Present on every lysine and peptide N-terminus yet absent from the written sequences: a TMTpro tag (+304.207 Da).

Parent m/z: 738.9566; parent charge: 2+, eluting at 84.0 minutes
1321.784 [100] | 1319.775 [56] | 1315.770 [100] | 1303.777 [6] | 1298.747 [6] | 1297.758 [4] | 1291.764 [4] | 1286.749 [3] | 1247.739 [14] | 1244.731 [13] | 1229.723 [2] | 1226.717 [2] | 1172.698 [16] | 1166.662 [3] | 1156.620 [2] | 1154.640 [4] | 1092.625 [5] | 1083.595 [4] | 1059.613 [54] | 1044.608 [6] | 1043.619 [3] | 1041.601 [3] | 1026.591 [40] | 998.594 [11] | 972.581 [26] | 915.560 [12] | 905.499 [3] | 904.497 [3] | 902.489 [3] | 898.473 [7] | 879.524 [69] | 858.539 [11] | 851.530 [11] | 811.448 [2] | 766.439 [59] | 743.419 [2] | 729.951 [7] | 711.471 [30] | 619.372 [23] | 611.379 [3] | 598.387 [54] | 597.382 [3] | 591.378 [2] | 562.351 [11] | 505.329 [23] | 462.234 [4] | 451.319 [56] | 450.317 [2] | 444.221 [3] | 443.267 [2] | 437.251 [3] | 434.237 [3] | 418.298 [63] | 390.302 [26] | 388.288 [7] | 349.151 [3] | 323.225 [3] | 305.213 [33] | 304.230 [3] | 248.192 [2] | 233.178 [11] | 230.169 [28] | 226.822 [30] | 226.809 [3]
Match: LSGGFLFK
Estimated probability: 0.99
Modifications: only the fixed ones; Monoisotopic mass: 1475.8997 Da; Error: -0.7 ppm; Intensity explained: 56%; Measured neutral mass: 1475.899 Da; Order taken from the database: none
Assigned peaks:
879.52: b6
418.30: b1
766.44: b5
451.32: y1
1059.61: y7
598.39: y2
1026.59: b7
305.21: cleaved tag
711.47: y3
390.30: a1
972.58: y6
619.37: b4
505.33: b2
915.56: y5
858.54: y4
998.59: a7
562.35: b3
851.53: a6
729.95: precursor-H2O^2
1041.60: y7-H2O
349.15: int SGGF
591.38: a4

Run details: The peptides result from digestion with trypsin. Which instrument? Orbitrap Fusion Lumos.